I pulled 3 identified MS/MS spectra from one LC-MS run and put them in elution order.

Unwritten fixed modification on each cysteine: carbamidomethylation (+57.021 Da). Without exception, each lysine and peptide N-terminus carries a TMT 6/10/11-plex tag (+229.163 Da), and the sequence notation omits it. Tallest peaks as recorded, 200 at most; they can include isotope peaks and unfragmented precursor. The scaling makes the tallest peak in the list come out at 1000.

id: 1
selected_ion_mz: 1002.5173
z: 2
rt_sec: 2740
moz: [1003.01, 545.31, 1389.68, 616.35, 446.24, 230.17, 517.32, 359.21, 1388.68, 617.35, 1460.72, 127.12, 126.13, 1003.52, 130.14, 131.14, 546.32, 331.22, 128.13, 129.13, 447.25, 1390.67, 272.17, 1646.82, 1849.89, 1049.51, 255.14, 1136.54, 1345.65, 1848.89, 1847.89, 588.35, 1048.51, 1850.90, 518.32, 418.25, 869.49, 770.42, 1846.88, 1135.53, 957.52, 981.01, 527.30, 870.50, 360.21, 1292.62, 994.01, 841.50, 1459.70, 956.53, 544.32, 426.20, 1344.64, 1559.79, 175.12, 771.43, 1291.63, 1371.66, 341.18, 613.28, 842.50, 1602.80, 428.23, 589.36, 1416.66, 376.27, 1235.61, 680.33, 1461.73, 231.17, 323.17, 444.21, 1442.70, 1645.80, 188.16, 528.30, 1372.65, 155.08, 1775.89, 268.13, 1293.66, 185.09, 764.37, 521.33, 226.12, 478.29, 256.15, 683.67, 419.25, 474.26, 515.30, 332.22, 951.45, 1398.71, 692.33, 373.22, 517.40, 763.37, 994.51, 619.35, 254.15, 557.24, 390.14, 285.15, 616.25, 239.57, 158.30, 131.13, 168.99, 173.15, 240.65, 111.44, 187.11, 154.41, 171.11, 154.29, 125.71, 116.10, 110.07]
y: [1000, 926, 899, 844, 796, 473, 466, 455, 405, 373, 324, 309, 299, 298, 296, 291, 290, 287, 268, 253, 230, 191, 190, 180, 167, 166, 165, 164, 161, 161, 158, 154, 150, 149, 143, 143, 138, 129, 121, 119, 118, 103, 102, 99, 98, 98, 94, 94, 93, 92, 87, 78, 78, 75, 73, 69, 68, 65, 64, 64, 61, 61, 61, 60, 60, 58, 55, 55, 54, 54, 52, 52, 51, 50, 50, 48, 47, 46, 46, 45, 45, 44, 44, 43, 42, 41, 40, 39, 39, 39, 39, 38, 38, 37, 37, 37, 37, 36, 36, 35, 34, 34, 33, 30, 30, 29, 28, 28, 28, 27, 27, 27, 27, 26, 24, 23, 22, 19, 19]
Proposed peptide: ESVAPGVSPTSASMTTPR [99%]
Chemical formula: C81[13C]4H143N22[15N]O30S | Theoretical neutral mass: 2003.0196 Da
Annotated peaks: 126.13 = reporter; 127.12 = reporter; 128.13 = reporter; 129.13 = reporter; 130.14 = reporter; 131.14 = reporter; 155.08 = internal PG; 171.11 = internal VA; 175.12 = y_1; 185.09 = internal SP; 187.11 = internal SV; 226.12 = internal APG; 230.17 = whole tag; 231.17 = whole tag isotope; 254.15 = internal PGV; 255.14 = y_2-NH3; 256.15 = y_2-NH3 isotope; 272.17 = y_2; 331.22 = a_1; 332.22 = a_1 isotope; 341.18 = internal PGVS; 359.21 = b_1; 360.21 = b_1 isotope; 373.22 = y_3; 418.25 = a_2; 419.25 = a_2 isotope; 428.23 = b_2-H2O; 444.21 = internal PTSAS; 446.24 = b_2; 447.25 = b_2 isotope; 474.26 = y_4; 517.32 = a_3; 518.32 = a_3 isotope; 527.30 = b_3-H2O; 528.30 = b_3-H2O isotope; 545.31 = b_3; 546.32 = b_3 isotope; 588.35 = a_4; 589.36 = a_4 isotope; 616.35 = b_4; 617.35 = b_4 isotope; 692.33 = y_6; 763.37 = y_7; 770.42 = b_6; 771.43 = b_6 isotope; 841.50 = a_7; 842.50 = a_7 isotope; 869.49 = b_7; 870.50 = b_7 isotope; 951.45 = y_9; 956.53 = b_8; 994.01 = parent-NH3++; 994.51 = parent-NH3++ isotope; 1048.51 = y_10; 1049.51 = y_10 isotope; 1135.53 = y_11; 1136.54 = y_11 isotope; 1291.63 = y_13; 1292.62 = y_13 isotope; 1371.66 = y_14-NH3; 1388.68 = y_14; 1442.70 = y_15-NH3; 1459.70 = y_15; 1645.80 = y_17

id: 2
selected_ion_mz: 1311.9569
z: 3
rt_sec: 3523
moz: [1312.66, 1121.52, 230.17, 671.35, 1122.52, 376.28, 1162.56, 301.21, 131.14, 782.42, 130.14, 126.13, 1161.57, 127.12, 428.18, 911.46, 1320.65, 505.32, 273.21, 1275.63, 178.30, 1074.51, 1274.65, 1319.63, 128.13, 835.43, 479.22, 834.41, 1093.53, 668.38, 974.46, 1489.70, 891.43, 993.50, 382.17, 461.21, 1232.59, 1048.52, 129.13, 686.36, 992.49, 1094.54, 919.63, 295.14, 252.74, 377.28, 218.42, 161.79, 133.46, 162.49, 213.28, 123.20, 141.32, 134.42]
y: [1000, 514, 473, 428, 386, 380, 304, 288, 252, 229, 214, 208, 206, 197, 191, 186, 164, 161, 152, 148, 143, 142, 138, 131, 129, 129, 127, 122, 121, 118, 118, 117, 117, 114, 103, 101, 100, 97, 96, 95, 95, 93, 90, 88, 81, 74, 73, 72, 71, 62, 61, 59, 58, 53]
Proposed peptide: APASDYGTEPTPSGPSAPGGTDTTSQLSYENYEK [90%]
Chemical formula: C164[13C]8H259N39[15N]2O64 | Theoretical neutral mass: 3932.8482 Da
Annotated peaks: 126.13 = reporter; 127.12 = reporter; 128.13 = reporter; 129.13 = reporter; 130.14 = reporter; 131.14 = reporter; 230.17 = whole tag; 273.21 = a_1; 301.21 = b_1; 376.28 = y_1; 377.28 = y_1 isotope; 428.18 = internal PGGTD; 505.32 = y_2; 668.38 = y_3; 671.35 = b_5; 782.42 = y_4; 834.41 = b_6; 891.43 = b_7; 911.46 = y_5; 974.46 = b_8-H2O; 992.49 = b_8; 993.50 = b_8 isotope; 1074.51 = y_6; 1093.53 = a_9; 1094.54 = a_9 isotope; 1121.52 = b_9; 1122.52 = b_9 isotope; 1161.57 = y_7; 1274.65 = y_8; 1319.63 = b_11

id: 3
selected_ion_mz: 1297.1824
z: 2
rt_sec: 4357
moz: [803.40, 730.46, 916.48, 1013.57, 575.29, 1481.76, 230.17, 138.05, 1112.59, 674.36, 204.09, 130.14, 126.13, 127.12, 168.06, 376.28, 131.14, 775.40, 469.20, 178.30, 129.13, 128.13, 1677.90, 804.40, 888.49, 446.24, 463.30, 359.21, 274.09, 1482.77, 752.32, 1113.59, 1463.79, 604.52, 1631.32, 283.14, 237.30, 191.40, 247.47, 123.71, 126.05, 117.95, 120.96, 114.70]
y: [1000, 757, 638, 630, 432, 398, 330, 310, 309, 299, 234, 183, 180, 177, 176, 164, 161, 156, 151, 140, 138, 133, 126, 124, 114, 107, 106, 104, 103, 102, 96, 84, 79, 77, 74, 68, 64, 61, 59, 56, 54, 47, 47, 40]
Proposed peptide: ESEVELPVPGAGADGPEPGLSK [90%]
Chemical formula: C108[13C]8H187N25[15N]2O39 | Theoretical neutral mass: 2592.3689 Da
Annotated peaks: 126.13 = reporter; 127.12 = reporter; 128.13 = reporter; 129.13 = reporter; 130.14 = reporter; 131.14 = reporter; 230.17 = whole tag; 359.21 = b_1; 376.28 = y_1; 446.24 = b_2; 463.30 = y_2; 469.20 = internal PGAGAD; 575.29 = b_3; 674.36 = b_4; 730.46 = y_5; 775.40 = a_5; 803.40 = b_5; 804.40 = b_5 isotope; 888.49 = a_6; 916.48 = b_6; 1481.76 = y_14; 1482.77 = y_14 isotope; 1677.90 = y_16

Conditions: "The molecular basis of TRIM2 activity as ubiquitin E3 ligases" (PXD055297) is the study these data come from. Species listed for the study: Homo sapiens and Mus musculus. Conditions of this sample: method: TMT isobaric labelling, high pH reversed-phase fractionation, nanoLC-MS/MS DDA; fraction: fraction 7. The digest was prepared with trypsin. The method of fragmentation was HCD.